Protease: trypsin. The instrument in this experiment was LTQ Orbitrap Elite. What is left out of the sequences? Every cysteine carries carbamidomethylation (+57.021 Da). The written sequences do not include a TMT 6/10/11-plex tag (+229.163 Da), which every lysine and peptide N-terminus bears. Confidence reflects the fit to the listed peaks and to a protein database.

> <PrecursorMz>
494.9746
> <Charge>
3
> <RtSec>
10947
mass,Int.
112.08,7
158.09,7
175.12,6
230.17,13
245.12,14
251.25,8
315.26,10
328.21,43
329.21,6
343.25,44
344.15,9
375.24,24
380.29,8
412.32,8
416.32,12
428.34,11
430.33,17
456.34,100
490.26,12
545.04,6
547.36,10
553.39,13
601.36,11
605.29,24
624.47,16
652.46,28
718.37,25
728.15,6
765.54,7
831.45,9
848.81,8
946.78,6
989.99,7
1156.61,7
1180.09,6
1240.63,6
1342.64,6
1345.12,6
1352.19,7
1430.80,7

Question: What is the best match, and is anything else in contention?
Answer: LLPVLLDDISR [confident]

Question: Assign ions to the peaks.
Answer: 158.09 -> y(1)-NH3+, 175.12 -> y(1)+, 230.17 -> tag ion, 245.12 -> y(2)-NH3+, 315.26 -> a(1)+, 343.25 -> b(1)+, 344.15 -> internal LDD, 375.24 -> y(3)+, 428.34 -> a(2)+, 456.34 -> b(2)+, 490.26 -> y(4)+, 553.39 -> b(3)+, 605.29 -> y(5)+, 624.47 -> a(4)+, 652.46 -> b(4)+, 718.37 -> y(6)+, 765.54 -> b(5)+, 831.45 -> y(7)+

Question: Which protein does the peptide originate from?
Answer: ZP domain-containing protein (MGAL_10B052630, A0A8B6FDI6), residues 335 to 345.